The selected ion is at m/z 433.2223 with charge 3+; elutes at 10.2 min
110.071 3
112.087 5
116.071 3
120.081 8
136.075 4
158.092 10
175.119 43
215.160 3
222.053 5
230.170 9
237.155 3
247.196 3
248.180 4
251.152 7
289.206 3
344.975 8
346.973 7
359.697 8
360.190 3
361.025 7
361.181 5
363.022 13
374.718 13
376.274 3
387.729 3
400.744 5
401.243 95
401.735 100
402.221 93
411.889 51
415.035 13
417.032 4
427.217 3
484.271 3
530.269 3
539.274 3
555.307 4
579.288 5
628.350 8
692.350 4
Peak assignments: 411.89 = prec-CH4SO+++, 175.12 = y1, 158.09 = y1-NH3, 230.17 = whole tag, 120.08 = immonium F, 251.15 = b2++, 361.18 = y3, 112.09 = immonium R-NH3, 579.29 = y5, 555.31 = b3-NH3, 360.19 = b4++, 484.27 = b2-NH3, 427.22 = prec-H2O+++
Match: (tmt)-RDAM(ox)FAGER
Reliability: 95%
Alternative assignments: nothing close
PTMs: a TMT 6/10/11-plex tag on the N-terminus and oxidation on M4; Calculated mass: 1296.6448 Da; Precursor error: +0.2 ppm; Share of listed intensity explained: 27%; Backbone bonds with an ion: 4 of 8; Source protein: Glucose-6-phosphate isomerase (pgi, A0ABX6NKC6); Residues: 76-84; Protein's organism: Oceanidesulfovibrio marinus; Order taken from the database: R1-D2, A3-M4, F5-A6, G7-E8

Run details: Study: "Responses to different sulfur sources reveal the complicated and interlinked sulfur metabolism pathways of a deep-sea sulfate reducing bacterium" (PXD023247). The sample derives from Oceanidesulfovibrio marinus. Sample details: run type: fraction series; strain: CS1; material: cells. Cleavage enzyme: trypsin. Instrument: Q Exactive Plus; fragmentation: HCD.